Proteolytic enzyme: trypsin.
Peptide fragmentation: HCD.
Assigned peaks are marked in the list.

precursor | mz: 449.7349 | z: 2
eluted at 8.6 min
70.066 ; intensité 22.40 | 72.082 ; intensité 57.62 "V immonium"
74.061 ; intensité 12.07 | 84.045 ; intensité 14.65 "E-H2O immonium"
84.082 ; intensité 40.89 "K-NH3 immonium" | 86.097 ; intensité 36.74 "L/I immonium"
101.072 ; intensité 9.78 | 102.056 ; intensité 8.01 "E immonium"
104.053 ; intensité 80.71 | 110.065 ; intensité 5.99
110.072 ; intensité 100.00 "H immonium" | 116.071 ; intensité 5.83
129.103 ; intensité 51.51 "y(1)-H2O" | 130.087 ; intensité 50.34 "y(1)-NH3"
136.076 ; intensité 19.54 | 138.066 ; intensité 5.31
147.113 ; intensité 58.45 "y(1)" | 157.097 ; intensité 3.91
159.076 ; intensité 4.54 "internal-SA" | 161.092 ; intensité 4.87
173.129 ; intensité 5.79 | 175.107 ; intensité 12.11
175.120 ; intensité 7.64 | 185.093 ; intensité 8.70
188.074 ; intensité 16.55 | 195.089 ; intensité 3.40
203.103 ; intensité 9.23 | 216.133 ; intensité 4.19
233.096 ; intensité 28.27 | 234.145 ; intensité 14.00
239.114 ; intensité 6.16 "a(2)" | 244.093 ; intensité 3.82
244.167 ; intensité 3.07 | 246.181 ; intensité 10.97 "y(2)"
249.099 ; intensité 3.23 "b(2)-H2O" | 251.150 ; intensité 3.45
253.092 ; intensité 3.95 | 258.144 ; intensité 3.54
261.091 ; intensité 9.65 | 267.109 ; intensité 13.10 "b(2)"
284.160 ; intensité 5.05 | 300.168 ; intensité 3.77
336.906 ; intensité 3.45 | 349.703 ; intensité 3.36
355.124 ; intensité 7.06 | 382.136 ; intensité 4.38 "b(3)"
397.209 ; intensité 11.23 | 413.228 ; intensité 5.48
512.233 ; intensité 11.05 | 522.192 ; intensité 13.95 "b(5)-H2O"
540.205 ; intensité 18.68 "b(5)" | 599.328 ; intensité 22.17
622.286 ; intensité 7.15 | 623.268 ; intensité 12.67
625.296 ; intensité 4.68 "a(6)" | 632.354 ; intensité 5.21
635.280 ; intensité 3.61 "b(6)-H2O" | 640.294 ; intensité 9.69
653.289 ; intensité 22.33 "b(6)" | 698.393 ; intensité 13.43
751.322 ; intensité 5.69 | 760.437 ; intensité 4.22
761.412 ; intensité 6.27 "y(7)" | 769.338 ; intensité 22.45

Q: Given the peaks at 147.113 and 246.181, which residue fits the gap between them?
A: gap=99.068; residue=valine (V); residue mass=99.068

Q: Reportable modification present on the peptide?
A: Negative.

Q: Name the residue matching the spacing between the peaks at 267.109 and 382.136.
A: Gap: 115.027 | Match: aspartate (D) | Residue mass: 115.027

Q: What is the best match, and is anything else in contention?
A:
- HEDSALVK: high, 99%
Apparently also in the isolation window: MEQDYSK/2 at m/z 450.69, with y(2) 234.145, b(2) 261.091, y(3) 397.209, y(4) 512.233, y(5) 640.294, y(6) 769.338